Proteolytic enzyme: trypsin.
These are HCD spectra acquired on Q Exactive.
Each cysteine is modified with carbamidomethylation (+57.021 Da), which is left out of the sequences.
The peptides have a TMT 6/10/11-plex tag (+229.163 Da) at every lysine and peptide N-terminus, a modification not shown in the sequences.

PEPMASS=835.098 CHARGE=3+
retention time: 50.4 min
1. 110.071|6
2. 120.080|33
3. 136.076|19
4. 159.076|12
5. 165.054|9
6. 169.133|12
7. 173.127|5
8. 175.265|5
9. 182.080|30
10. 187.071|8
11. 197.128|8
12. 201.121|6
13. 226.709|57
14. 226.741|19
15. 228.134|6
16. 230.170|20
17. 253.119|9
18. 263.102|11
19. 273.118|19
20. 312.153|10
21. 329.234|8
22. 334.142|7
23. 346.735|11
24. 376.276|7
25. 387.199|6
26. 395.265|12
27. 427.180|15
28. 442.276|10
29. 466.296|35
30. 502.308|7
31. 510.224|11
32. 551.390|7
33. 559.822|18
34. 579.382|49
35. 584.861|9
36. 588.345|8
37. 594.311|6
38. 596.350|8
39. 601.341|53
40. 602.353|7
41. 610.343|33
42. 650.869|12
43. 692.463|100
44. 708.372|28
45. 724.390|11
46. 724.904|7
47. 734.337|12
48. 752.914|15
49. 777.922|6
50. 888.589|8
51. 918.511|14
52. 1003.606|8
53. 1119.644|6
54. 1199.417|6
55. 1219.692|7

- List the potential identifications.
  VHILPVDDTVEGVTGNLFDAY
Estimated probability: 99%
Competing matches: none in contention

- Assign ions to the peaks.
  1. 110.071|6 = H immonium
2. 120.080|33 = F immonium
3. 136.076|19 = Y immonium
4. 159.076|12 = internal TG
5. 165.054|9 = unknown
6. 169.133|12 = internal PV-28
7. 173.127|5 = internal TV-28
8. 175.265|5 = unknown
9. 182.080|30 = y1
10. 187.071|8 = internal EG
11. 197.128|8 = internal PV
12. 201.121|6 = internal TV
13. 226.709|57 = unknown
14. 226.741|19 = unknown
15. 228.134|6 = internal NL
16. 230.170|20 = whole tag
17. 253.119|9 = y2
18. 263.102|11 = internal FD
19. 273.118|19 = internal TGN
20. 312.153|10 = internal PVD
21. 329.234|8 = b1
22. 334.142|7 = internal FDA
23. 346.735|11 = b4^2
24. 376.276|7 = unknown
25. 387.199|6 = unknown
26. 395.265|12 = b5^2
27. 427.180|15 = internal PVDD
28. 442.276|10 = unknown
29. 466.296|35 = b2
30. 502.308|7 = b7^2
31. 510.224|11 = unknown
32. 551.390|7 = a3
33. 559.822|18 = b8^2
34. 579.382|49 = b3
35. 584.861|9 = unknown
36. 588.345|8 = unknown
37. 594.311|6 = unknown
38. 596.350|8 = unknown
39. 601.341|53 = b9-18^2
40. 602.353|7 = unknown
41. 610.343|33 = b9^2
42. 650.869|12 = b10-18^2
43. 692.463|100 = b4
44. 708.372|28 = unknown
45. 724.390|11 = b11^2
46. 724.904|7 = b11^2+i
47. 734.337|12 = unknown
48. 752.914|15 = b12^2
49. 777.922|6 = unknown
50. 888.589|8 = b6
51. 918.511|14 = unknown
52. 1003.606|8 = b7
53. 1119.644|6 = unknown
54. 1199.417|6 = unknown
55. 1219.692|7 = b9

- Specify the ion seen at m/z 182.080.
  The ion observed at m/z 182.080 is y1. It represents the last residue (Y), charge 1+.

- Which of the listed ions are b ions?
  b1, b2, b3, b4, b5, b6, b7, b8, b9, b11 and b12.

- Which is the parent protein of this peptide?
  Cell division control protein 48 homolog A (CDC48A, P54609), residues 118 to 138; the same sequence is also encoded elsewhere (other genes: 5).

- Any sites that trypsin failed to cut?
  The peptide contains none.